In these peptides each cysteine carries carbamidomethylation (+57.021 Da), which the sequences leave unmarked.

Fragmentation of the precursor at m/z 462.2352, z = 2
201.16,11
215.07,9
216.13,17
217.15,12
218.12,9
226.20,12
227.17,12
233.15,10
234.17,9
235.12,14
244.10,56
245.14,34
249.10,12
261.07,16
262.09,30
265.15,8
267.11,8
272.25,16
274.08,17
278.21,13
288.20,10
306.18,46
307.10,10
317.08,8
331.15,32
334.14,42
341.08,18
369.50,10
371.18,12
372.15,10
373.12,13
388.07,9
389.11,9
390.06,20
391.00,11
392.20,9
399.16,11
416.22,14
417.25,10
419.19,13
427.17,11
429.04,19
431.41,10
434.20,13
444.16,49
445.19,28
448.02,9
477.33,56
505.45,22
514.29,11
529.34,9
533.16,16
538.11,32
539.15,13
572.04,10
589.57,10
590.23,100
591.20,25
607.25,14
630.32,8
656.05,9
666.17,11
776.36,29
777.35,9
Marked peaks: y2 +DK = 262.09; y4 +SQ = 477.33; y5 +L = 590.23; y6 +W = 776.36; b2 +FW = 334.14; y2-H2O = 244.10; y3-NH3 = 373.12; a2 = 306.18; a3 = 419.19; y5 iso1 = 591.20
Putative peptide: FWLSQDK
Probability correct: 99%
Modifications: none
Chemical formula: C44H62N10O12
Backbone bonds with an ion: 4 of 6
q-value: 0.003
Source protein: S-ribosylhomocysteine lyase (luxS, O34667)
Stretches of unproven order: S4-Q5, D6-K7

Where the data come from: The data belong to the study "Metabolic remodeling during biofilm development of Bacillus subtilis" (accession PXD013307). The biological source of the sample is Bacillus subtilis subsp. subtilis NCIB 3610 = ATCC 6051 = DSM 10. Sample details: strain: NCIB 3610; material: pellicle biofilm cells; time: 32 h. The proteins were cleaved with trypsin. Spectra were acquired by HCD fragmentation. Fragment masses are of low resolution, good to about 0.5 m/z.